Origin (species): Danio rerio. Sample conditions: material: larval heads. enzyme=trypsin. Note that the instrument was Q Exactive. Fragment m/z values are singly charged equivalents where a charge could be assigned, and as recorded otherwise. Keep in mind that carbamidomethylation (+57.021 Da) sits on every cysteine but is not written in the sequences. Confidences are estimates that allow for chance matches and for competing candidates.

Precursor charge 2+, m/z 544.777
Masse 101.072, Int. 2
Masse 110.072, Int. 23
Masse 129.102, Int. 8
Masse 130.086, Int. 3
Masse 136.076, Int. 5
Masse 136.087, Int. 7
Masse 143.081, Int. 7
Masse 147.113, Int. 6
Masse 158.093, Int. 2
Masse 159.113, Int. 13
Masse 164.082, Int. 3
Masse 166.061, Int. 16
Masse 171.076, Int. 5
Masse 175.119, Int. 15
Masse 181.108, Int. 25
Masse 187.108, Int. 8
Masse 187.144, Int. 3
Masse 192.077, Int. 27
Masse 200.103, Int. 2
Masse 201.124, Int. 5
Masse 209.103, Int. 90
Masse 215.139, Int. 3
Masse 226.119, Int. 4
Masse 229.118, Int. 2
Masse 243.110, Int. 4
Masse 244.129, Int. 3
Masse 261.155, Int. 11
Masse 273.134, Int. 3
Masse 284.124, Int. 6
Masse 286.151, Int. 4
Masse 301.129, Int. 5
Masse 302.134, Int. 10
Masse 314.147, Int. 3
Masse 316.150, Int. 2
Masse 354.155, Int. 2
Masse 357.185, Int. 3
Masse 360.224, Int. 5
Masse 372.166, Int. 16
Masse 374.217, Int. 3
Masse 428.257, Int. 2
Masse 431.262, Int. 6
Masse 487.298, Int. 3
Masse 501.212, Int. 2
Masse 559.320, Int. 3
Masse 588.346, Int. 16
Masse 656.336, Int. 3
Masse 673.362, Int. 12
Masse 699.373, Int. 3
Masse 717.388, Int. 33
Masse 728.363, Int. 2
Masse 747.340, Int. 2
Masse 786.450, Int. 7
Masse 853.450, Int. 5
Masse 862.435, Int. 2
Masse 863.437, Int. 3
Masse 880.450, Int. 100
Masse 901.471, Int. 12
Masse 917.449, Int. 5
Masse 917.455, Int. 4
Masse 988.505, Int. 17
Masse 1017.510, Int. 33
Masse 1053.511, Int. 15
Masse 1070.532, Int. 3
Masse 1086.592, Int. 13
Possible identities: {"AHYETLAQR": "very high, 99%"}
Modifications: none
Formula: C47H73N15O15
Monoisotopic mass: 1087.5411 Da
Share of listed intensity explained: 60%
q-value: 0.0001
Protein match: Uncharacterized protein LOC566445 (si:dkey-183i3.5, A0AB13A9X0)
Location: 339-347
Residues the ladder does not order: A7-Q8
Fragment assignments: 880.450 [y7] | 209.103 [b2] | 717.388 [y6] | 1017.510 [y8] | 181.108 [a2] | 110.072 [Imm-H] | 588.346 [y5] | 372.166 [b3] | 175.119 [y1] | 136.076 [Imm-Y] | 301.129 [internal-HY] | 286.151 [y2-NH3] | 487.298 [y4] | 374.217 [y3] | 273.134 [internal-HY-CO] | 215.139 [internal-TL] | 699.373 [y6-H2O] | 357.185 [y3-NH3] | 187.144 [internal-TL-CO] | 354.155 [b3-H2O] | 200.103 [internal-AQ] | 158.093 [y1-NH3] | 101.072 [Imm-Q] | 501.212 [b4] | 862.435 [y7-H2O]